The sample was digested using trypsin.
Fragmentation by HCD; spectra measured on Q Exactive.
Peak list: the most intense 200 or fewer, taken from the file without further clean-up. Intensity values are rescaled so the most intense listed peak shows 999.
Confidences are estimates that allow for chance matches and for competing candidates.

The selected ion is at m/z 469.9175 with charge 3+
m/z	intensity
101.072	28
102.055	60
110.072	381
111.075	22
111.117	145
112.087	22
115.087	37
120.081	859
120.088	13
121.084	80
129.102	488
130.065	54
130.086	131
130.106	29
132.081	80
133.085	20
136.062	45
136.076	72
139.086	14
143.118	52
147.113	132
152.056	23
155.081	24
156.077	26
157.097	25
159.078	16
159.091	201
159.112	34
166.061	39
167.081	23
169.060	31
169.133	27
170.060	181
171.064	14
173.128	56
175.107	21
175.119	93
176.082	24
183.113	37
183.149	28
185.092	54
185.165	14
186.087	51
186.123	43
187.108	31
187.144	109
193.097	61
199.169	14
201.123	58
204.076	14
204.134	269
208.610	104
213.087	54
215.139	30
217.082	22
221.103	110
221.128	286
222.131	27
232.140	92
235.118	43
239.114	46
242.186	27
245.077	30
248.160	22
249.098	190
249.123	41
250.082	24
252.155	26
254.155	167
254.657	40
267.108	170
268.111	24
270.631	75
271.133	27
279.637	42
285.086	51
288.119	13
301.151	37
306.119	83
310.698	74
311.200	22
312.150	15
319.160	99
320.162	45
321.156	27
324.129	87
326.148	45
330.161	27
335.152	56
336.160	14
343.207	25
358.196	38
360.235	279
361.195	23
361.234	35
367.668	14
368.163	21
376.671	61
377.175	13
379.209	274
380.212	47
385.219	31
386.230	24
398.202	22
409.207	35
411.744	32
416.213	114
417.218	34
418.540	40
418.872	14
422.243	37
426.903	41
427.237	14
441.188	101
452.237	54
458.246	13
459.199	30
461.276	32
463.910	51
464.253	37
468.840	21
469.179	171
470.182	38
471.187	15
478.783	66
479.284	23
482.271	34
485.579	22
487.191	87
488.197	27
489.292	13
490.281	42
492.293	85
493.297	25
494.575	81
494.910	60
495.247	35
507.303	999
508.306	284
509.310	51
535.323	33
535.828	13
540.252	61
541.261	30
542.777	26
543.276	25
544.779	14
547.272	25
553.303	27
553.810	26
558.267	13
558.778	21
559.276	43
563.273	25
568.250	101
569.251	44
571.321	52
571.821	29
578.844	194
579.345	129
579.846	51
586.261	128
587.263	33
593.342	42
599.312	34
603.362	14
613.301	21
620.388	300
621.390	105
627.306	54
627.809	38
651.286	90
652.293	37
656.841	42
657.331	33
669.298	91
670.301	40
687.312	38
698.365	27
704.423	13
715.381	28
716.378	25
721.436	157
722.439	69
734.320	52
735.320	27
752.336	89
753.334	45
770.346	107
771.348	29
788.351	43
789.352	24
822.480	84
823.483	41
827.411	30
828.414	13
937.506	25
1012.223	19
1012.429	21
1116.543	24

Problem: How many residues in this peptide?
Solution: 12 residues long.

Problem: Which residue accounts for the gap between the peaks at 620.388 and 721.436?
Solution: A gap of 101.048 fits threonine (T), residue mass 101.048.

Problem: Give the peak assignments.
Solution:
102.055	a1
110.072	H immonium
111.075	H immonium M+1
112.087	R-NH3 immonium
120.081	F immonium
121.084	F immonium M+1
129.102	y1-H2O
130.086	y1-NH3
130.106	y1-H2O M+1
136.076	Y immonium
147.113	y1
173.128	int. VT-CO
183.113	int. VT-H2O
187.144	int. TI-CO
201.123	int. VT
215.139	int. TI
239.114	a2
249.098	b2-H2O
254.155	y4^2
254.657	y4^2 M+1
267.108	b2
268.111	b2 M+1
306.119	b3-H2O
310.698	y5^2
311.200	y5^2 M+1
320.162	int. GYV
324.129	b3
335.152	b6-H2O^2
343.207	y3-NH3
360.235	y3
361.195	int. FGR
411.744	y7^2
426.903	y11^3
427.237	y11^3 M+1
459.199	a4
461.276	y8^2
463.910	p-H2O^3
487.191	b4
488.197	b4 M+1
489.292	y4-H2O
490.281	y4-NH3
507.303	y4
508.306	y4 M+1
509.310	y4 M+2
558.267	a5
568.250	b5-H2O
569.251	b5-H2O M+1
571.321	y10^2
571.821	y10^2 M+1
586.261	b5
587.263	b5 M+1
603.362	y5-NH3
620.388	y5
621.390	y5 M+1
669.298	b6-H2O
670.301	b6-H2O M+1
687.312	b6
721.436	y6
722.439	y6 M+1
770.346	b7-H2O
771.348	b7-H2O M+1
788.351	b7
789.352	b7 M+1
822.480	y7
823.483	y7 M+1

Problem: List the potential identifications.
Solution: {"EHGYVTTIFGRK": 0.98}